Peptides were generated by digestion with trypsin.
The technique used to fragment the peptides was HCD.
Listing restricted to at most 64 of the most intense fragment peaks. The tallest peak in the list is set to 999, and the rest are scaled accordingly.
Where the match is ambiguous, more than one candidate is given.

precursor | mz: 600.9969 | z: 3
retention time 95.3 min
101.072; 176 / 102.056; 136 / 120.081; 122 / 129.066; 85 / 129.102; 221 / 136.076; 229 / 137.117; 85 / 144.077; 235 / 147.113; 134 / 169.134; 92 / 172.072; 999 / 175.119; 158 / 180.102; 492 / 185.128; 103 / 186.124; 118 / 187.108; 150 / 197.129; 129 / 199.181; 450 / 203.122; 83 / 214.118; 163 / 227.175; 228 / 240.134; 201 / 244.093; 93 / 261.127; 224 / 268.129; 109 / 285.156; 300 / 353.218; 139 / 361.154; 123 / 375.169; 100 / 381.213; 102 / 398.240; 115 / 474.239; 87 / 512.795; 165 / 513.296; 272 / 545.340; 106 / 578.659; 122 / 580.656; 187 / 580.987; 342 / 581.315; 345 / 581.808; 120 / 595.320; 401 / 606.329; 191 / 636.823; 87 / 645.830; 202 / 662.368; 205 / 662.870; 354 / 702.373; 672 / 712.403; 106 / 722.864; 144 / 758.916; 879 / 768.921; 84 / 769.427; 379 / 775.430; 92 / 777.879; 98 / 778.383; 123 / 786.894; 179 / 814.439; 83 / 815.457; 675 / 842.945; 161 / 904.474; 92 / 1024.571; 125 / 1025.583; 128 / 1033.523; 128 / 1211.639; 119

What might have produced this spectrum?
[Carbamyl]-QIILEKEETEELKR
Conf.: 0.99

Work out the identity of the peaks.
[(101.072, "imm. Q"), (102.056, "imm. E"), (144.077, "a1+"), (172.072, "b1+"), (175.119, "y1+"), (199.181, "int II-CO"), (227.175, "int II"), (268.129, "b2-NH3+"), (285.156, "b2+"), (381.213, "b3-NH3+"), (398.240, "b3+"), (545.340, "y4+"), (581.315, "y9++"), (595.320, "precursor-NH3+++"), (636.823, "y10-H2O++"), (645.830, "y10++"), (702.373, "y11++"), (758.916, "y12++"), (775.430, "y6+"), (815.457, "y13++"), (904.474, "y7+"), (1033.523, "y8+")]

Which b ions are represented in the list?
b1, b2 and b3.

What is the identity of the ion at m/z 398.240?
The signal at m/z 398.240 corresponds to b3+, namely the first 3 residues (QII), charge 1+.

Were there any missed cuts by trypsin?
2, on the C-terminal side of K6 and K13.